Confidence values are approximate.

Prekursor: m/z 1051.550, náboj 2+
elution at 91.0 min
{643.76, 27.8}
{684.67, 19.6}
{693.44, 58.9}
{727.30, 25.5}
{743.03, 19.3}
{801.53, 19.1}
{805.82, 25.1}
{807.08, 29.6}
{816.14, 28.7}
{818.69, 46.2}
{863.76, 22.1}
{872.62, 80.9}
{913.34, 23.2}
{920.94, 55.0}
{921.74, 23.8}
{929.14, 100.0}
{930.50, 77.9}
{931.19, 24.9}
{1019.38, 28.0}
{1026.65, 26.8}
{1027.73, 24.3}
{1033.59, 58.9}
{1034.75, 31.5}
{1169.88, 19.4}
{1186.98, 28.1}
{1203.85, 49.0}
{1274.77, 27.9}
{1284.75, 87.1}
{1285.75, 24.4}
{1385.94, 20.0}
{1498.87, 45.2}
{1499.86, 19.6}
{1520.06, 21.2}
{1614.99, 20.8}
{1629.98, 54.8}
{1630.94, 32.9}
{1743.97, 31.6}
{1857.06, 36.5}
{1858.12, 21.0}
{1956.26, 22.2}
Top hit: IEVIQGGSDRNDTIMNIVK, 99%
PTMs: none; Formula: C88H152N26O31S; Calculated mass: 2101.0838 Da; Matched intensity: 60%; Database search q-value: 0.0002; From protein: Ribitol-5-phosphate cytidylyltransferase 1 (tarI1, Q99WW8); Position in protein: 75-93; Organism: Staphylococcus aureus; Observed mass: 2101.085 Da; Order not shown by the fragments: I1-E2, V3-Q5, G6-D9, R10-N11
Matched peaks:
- 818.69: y7
- 1203.85: y10
- 1520.06: y14
- 930.50: y17²⁺
- 1169.88: b11
- 1284.75: b12
- 1385.94: b13
- 693.44: b13²⁺
- 1498.87: b14
- 1629.98: b15
- 1743.97: b16
- 872.62: b16²⁺
- 1857.06: b17
- 929.14: b17²⁺
- 1956.26: b18
- 801.53: y7-NH3
- 1285.75: b12 M+1
- 1499.86: b14 M+1
- 1630.94: b15 M+1
- 1858.12: b17 M+1

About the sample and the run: The sample under study is from Staphylococcus aureus subsp. aureus str. Newman. The proteins were cleaved with trypsin. Fragmentation = CID. Fragments were measured at unit resolution, so match them within 0.5 m/z.